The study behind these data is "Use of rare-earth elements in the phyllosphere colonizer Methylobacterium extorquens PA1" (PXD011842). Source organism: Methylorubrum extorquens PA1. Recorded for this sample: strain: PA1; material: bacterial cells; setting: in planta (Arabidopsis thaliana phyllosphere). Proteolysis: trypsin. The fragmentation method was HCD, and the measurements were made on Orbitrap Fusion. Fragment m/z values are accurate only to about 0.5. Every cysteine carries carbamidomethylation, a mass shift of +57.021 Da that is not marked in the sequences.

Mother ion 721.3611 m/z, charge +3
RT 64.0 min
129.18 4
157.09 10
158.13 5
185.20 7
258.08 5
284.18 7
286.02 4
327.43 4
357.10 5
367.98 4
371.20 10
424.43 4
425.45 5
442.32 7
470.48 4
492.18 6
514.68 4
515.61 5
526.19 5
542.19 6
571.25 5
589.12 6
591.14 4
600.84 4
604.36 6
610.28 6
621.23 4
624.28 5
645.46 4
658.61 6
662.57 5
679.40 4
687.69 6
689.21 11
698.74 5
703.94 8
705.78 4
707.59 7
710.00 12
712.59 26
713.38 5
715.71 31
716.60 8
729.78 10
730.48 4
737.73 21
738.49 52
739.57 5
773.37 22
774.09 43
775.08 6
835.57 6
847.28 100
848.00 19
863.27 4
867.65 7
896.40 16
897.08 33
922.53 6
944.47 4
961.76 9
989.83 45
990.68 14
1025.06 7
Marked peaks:
689.21 y(12)^2
737.73 y(13)^2 +P
773.37 y(14)^2 +A
847.28 y(15)^2 +F
896.40 y(16)^2 +V
989.83 y(18)^2 +GE
1025.06 y(19)^2 +A
185.20 b(2) +LA
371.20 b(4) +GE
835.57 b(16)^2
157.09 a(2) or y(1)-H2O
715.71 precursor-H2O^3
Peptide candidates:
#1 LAGEVFAPLNLSGDREGCTR | very likely, 90%
Chemical formula: C91H148N28O31S | Theoretical neutral mass: 2161.0586 Da | Error: +1.3 ppm | Explained intensity: 39% | Bond coverage: 8 of 19 | Precursor neutral mass: 2161.061 Da